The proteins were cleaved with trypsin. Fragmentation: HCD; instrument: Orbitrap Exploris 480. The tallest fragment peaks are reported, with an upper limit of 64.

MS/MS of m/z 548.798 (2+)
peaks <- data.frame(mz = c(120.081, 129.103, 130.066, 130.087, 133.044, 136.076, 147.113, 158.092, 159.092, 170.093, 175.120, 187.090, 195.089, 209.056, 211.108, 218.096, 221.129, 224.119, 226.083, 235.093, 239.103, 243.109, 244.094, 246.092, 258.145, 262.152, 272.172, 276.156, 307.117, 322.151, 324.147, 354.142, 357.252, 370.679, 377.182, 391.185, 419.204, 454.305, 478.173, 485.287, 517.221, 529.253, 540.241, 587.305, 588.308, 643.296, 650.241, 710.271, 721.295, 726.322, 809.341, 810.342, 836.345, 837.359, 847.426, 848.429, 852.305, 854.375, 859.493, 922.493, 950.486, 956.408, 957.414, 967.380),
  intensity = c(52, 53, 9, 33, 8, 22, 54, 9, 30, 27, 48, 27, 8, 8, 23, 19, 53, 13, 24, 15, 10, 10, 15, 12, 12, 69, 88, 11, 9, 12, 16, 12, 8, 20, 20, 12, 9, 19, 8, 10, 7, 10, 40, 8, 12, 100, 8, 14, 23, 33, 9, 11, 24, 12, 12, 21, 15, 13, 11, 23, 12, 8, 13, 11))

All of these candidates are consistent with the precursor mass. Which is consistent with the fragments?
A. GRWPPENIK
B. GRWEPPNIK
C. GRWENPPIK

Candidate C, GRWENPPIK.

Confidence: 98%
Interpreted peaks: y1 +K at 147.113 | y3 +PI at 357.252 | y4 +P at 454.305 | b4 at 529.253 | b5 +N at 643.296 | b5^2 at 322.151 | b6^2 +P at 370.679 | b7^2 +P at 419.204 | b8 +I at 950.486 | y1-H2O at 129.103 | y1-NH3 at 130.087 | a8 at 922.493 | imm W at 159.092